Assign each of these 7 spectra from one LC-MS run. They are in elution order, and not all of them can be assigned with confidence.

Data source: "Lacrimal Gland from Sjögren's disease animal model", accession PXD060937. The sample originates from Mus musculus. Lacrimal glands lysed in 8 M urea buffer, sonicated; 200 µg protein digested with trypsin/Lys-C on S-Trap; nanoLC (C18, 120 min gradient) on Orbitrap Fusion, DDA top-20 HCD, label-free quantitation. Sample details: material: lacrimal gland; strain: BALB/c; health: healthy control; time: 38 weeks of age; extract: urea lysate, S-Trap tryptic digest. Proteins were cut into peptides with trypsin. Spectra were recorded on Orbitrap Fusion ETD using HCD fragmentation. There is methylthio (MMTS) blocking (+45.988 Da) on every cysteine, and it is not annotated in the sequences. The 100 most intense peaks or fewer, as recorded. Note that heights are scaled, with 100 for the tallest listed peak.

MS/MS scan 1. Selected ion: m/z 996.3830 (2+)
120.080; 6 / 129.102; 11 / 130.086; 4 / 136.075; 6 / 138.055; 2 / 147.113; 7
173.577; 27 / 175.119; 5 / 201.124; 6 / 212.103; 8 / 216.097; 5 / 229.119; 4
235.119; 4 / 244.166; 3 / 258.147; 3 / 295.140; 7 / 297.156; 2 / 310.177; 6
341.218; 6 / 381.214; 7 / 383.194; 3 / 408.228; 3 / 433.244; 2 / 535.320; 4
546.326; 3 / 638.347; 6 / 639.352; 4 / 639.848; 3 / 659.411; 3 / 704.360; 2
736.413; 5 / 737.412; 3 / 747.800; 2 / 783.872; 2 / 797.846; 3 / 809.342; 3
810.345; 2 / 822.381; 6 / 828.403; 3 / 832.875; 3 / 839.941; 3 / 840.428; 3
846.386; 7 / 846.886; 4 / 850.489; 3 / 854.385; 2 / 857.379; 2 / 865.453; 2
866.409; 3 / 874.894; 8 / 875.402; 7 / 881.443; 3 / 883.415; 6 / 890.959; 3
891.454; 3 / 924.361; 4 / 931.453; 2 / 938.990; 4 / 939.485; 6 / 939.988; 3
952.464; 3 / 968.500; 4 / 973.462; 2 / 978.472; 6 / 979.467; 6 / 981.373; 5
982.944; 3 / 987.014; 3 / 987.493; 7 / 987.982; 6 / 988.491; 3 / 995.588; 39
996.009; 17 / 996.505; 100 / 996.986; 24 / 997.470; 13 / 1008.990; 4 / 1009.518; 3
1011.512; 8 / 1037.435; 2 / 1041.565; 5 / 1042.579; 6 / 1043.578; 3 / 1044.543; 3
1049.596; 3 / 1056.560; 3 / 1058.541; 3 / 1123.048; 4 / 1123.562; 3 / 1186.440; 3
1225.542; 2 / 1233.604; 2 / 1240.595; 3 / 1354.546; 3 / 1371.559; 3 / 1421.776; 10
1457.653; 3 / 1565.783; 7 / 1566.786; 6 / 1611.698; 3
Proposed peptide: TNVDQTM[+15.9949]CLDINECER
Confidence: strong, 90%
Fragment ions:
175.119 y1
216.097 b2
924.361 y7
1186.440 y9
809.342 y6
297.156 b3-H2O
1037.435 y8
810.345 y6 M+1

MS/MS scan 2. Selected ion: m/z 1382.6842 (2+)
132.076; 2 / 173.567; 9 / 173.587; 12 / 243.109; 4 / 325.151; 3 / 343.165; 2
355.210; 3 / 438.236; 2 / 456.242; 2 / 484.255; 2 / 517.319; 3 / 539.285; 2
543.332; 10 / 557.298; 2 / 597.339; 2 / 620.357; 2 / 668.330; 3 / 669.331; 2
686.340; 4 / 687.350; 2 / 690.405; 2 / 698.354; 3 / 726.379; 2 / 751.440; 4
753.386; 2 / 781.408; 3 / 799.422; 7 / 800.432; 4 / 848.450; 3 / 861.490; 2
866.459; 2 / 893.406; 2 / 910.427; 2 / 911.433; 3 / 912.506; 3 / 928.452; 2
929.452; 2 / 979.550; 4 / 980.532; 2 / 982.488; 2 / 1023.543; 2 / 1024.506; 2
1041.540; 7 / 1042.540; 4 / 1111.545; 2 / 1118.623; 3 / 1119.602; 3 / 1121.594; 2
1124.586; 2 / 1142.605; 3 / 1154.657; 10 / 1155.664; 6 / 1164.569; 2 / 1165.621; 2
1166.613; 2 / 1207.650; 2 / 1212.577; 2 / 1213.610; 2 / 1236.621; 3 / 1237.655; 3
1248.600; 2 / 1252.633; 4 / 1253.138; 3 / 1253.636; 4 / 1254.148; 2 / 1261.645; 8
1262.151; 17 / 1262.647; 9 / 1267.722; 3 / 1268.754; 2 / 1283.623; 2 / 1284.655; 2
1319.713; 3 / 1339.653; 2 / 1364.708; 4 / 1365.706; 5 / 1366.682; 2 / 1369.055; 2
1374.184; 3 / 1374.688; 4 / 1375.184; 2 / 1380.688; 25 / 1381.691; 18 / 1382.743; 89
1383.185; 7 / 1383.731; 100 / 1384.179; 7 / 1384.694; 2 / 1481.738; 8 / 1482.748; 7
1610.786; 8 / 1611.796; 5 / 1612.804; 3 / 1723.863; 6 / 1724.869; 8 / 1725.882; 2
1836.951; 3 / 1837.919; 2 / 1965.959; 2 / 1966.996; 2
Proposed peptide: NQPGSTLTEILETPATEQQELEHAK
Confidence: very strong, 99%
Fragment ions:
1380.688 y12
1381.691 y12 M+1
1262.151 y23²⁺ M+1
1262.647 y23²⁺ M+2
1261.645 y23²⁺
1481.738 b14
1610.786 y14
1724.869 y15 M+1
1482.748 b14 M+1
1041.540 b10
1723.863 y15
1611.796 y14 M+1
1252.633 y23-H2O²⁺
1253.636 y23-H2O²⁺ M+2
1042.540 b10 M+1
243.109 b2
1374.688 parent-NH3²⁺ M+1
355.210 y3
1253.138 y23-H2O²⁺ M+1
1374.184 parent-NH3²⁺
1612.804 y14 M+2
698.354 b7
1836.951 y16
911.433 b9-NH3
1212.577 y10
343.165 int PGST
910.427 b9-H2O
1965.959 y17
1375.184 parent-NH3²⁺ M+2
1254.148 y23-H2O²⁺ M+3
928.452 b9
597.339 y5
1283.623 y11
1111.545 y9
726.379 y6
1725.882 y15 M+2
982.488 y8
1024.506 b10-NH3
557.298 int PGSTLT
484.255 y4
929.452 b9 M+1
1366.682 b13-H2O

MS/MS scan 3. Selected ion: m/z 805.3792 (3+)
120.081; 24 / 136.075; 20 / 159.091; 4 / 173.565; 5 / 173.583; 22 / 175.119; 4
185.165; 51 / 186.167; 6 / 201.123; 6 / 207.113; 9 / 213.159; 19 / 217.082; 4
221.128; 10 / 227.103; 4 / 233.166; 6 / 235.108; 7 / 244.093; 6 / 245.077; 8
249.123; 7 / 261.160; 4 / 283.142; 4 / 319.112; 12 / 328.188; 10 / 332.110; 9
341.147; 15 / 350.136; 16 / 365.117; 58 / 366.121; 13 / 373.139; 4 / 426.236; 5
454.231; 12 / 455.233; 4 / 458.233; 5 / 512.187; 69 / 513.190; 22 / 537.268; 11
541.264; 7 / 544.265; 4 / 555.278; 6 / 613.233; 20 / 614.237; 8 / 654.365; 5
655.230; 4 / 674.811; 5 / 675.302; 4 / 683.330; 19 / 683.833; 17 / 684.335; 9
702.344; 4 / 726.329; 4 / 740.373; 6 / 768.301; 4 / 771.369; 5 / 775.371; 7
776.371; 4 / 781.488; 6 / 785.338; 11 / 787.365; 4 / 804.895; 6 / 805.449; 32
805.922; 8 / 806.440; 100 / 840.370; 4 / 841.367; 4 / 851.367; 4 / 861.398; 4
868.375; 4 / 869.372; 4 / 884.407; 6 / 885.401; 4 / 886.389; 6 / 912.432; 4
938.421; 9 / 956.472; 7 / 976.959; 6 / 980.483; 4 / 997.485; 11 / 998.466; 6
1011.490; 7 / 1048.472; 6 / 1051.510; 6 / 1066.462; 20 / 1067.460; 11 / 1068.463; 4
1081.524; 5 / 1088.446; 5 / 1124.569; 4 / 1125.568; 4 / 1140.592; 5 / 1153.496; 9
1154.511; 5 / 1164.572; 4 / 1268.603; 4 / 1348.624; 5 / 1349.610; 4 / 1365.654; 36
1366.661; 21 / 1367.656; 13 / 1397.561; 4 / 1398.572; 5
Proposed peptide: YADLTEDQLPSCESLKDTIAR
Confidence: strong, 90%
Fragment ions:
1365.654 y12
1366.661 y12 M+1
136.075 immonium Y
683.330 y12²⁺
683.833 y12²⁺ M+1
350.136 b3
1367.656 y12 M+2
207.113 a2
684.335 y12²⁺ M+2
235.108 b2
1081.524 y19-H2O²⁺
1348.624 y12-NH3
674.811 y12-NH3²⁺
175.119 y1
1268.603 y11
675.302 b6-H2O

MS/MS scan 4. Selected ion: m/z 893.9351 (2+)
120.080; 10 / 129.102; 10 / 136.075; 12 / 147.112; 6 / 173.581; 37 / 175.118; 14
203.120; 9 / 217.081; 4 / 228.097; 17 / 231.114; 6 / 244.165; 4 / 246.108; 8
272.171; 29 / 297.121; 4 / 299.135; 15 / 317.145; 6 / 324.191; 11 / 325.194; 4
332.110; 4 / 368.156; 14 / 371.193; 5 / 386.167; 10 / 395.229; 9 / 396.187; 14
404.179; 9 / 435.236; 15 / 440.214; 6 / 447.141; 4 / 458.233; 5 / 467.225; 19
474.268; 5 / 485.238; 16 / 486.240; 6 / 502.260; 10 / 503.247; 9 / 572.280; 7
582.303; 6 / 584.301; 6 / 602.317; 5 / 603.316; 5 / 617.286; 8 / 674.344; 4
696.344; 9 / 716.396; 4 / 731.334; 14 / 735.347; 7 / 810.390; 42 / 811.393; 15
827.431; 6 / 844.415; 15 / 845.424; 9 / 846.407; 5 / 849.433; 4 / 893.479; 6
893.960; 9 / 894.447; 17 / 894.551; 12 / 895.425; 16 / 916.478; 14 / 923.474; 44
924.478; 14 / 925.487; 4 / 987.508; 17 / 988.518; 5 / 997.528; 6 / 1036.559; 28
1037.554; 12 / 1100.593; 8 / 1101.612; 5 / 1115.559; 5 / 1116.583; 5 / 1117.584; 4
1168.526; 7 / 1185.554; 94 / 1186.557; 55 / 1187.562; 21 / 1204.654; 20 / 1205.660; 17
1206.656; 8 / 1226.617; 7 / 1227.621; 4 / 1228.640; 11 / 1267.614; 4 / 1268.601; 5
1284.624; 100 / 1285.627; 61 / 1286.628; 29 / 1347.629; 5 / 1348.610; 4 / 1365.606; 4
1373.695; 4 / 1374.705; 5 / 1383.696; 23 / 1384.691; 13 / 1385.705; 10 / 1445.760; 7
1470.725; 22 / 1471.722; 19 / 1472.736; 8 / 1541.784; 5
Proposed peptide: SGTASVVCLLNNFYPR
Confidence: very strong, 99%
Fragment ions:
1284.624 y10
1185.554 y9
1285.627 y10 M+1
1186.557 y9 M+1
923.474 y7
810.390 y6
272.171 y2
1286.628 y10 M+2
1036.559 y8
1383.696 y11
1470.725 y12
1187.562 y9 M+2
1471.722 y12 M+1
228.097 b3-H2O
485.238 b6-H2O
435.236 y3
299.135 b4-H2O
811.393 y6 M+1
924.478 y7 M+1
175.118 y1
1384.691 y11 M+1
1037.554 y8 M+1
136.075 immonium Y
120.080 immonium F
386.167 b5-H2O
1385.705 y11 M+2
696.344 y5
404.179 b5
503.247 b6
246.108 b3
1472.736 y12 M+2
1168.526 y9-NH3
486.240 b6-H2O M+1
582.303 y4
584.301 b7-H2O
317.145 b4
602.317 b7
925.487 y7 M+2

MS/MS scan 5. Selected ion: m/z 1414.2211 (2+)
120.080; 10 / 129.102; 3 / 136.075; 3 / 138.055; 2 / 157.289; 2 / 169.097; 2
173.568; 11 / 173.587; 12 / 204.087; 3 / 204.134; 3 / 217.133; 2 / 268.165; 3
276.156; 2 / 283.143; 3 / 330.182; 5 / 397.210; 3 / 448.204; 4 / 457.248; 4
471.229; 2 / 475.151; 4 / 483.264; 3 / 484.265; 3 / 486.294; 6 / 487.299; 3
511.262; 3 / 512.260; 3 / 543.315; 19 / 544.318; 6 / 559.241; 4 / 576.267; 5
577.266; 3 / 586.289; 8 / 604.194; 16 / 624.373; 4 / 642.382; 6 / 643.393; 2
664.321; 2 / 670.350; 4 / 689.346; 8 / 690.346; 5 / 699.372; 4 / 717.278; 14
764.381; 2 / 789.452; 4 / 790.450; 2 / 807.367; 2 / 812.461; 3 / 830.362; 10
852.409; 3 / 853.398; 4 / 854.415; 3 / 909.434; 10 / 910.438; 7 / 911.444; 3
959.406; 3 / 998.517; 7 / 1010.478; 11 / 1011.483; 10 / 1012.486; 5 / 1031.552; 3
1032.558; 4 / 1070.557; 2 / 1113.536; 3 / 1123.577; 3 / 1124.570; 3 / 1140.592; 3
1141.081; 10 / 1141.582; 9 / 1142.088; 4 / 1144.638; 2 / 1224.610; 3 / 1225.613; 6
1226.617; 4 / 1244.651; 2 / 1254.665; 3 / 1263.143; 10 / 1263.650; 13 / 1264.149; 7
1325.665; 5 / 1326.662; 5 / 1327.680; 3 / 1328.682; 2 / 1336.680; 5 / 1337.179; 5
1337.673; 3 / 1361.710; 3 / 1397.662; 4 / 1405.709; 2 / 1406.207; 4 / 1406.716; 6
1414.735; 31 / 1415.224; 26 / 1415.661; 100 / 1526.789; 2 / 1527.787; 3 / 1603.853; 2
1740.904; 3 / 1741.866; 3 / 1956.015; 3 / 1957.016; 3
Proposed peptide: GVFPFPEVSQHELSEINQFVGPLEK
Confidence: strong, 90%
Fragment ions:
543.315 y5
120.080 immonium F
642.382 y6
486.294 y4
1225.613 b11
544.318 y5 M+1
1406.716 parent-NH3²⁺ M+2
1226.617 b11 M+1
1406.207 parent-NH3²⁺ M+1
789.452 y7
624.373 y6-H2O
1032.558 y9 M+1
1031.552 y9
487.299 y4 M+1
129.102 a2
790.450 y7 M+1
1144.638 y10
276.156 y2
1405.709 parent-NH3²⁺
Apparently also in the isolation window: VTFYVNENGQCSLTTITGYLQEDGK (2+, m/z 1413.65): y2 204.134, y4 448.204, y5 576.267, y6 689.346, y7 852.409, y8 909.434, y9 1010.478, y11 1224.610, y12 1325.665

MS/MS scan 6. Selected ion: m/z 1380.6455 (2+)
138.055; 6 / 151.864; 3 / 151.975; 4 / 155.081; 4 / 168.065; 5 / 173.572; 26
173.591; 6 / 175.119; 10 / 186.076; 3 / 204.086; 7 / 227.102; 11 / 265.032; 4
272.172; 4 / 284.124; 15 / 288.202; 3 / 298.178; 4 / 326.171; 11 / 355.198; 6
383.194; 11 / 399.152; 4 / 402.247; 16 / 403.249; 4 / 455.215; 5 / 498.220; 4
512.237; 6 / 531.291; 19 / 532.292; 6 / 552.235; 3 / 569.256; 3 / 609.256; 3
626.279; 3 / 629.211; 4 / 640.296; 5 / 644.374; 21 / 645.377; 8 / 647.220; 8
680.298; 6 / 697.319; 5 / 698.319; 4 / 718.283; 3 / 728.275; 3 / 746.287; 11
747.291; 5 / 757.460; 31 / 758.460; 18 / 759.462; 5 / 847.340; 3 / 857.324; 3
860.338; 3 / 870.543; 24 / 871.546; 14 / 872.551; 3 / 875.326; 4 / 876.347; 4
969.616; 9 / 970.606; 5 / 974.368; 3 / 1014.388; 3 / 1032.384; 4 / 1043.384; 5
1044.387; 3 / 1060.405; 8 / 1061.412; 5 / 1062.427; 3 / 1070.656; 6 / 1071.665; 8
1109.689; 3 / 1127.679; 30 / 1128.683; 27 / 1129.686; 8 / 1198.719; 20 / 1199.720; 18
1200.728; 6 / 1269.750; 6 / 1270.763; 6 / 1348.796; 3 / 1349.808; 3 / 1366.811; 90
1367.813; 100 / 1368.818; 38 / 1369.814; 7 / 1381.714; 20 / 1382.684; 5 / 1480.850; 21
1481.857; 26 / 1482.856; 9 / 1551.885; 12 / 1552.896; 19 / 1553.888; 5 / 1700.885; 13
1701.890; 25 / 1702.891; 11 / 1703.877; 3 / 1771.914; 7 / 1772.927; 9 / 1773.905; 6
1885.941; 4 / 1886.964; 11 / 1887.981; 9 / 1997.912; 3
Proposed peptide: DCVGPEVENACANPAAGTVILLENLR
Confidence: very strong, 99%
Fragment ions:
1367.813 y13 M+1
1366.811 y13
1368.818 y13 M+2
757.460 y6
1127.679 y10
1128.683 y10 M+1
1481.857 y14 M+1
1701.890 y16 M+1
870.543 y7
644.374 y5
1480.850 y14
1198.719 y11
531.291 y4
1552.896 y15 M+1
1199.720 y11 M+1
758.460 y6 M+1
402.247 y3
284.124 int GPE
871.546 y7 M+1
1700.885 y16
1551.885 y15
1702.891 y16 M+2
227.102 int PE
326.171 int PEV
383.194 int VGPE
746.287 b7
175.119 y1
1772.927 y17 M+1
1482.856 y14 M+2
969.616 y8
1129.686 y10 M+2
645.377 y5 M+1
1060.405 b10
647.220 b6
1771.914 y17
1369.814 y13 M+3
1200.728 y11 M+2
1270.763 y12 M+1
1269.750 y12
532.292 y4 M+1
1070.656 y9
1553.888 y15 M+2
455.215 int PEVE
1061.412 b10 M+1
1043.384 b10-NH3
640.296 int PEVENA
747.291 b7 M+1
759.462 y6 M+2
875.326 b8
265.032 b2
629.211 b6-H2O
155.081 int GP
403.249 y3 M+1
288.202 y2
872.551 y7 M+2
1349.808 y13-H2O M+1
1044.387 b10-NH3 M+1
728.275 b7-H2O
847.340 a8
1348.796 y13-H2O
857.324 b8-H2O
569.256 int PEVEN

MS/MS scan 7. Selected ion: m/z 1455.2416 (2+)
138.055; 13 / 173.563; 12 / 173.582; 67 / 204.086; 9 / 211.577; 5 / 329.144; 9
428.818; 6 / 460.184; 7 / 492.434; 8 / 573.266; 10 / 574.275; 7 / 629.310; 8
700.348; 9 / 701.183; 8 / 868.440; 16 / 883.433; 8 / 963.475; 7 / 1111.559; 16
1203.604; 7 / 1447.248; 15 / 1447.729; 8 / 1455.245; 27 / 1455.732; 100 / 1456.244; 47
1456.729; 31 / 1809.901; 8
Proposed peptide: VDNMIIQSISLLDQLDKDINTFSMR
Confidence: weak, 60%
Other contenders: something else [weak, 40%]
Fragment ions:
868.440 y7
1111.559 y9
573.266 b5
329.144 b3
883.433 b8-H2O
460.184 b4
574.275 b5 M+1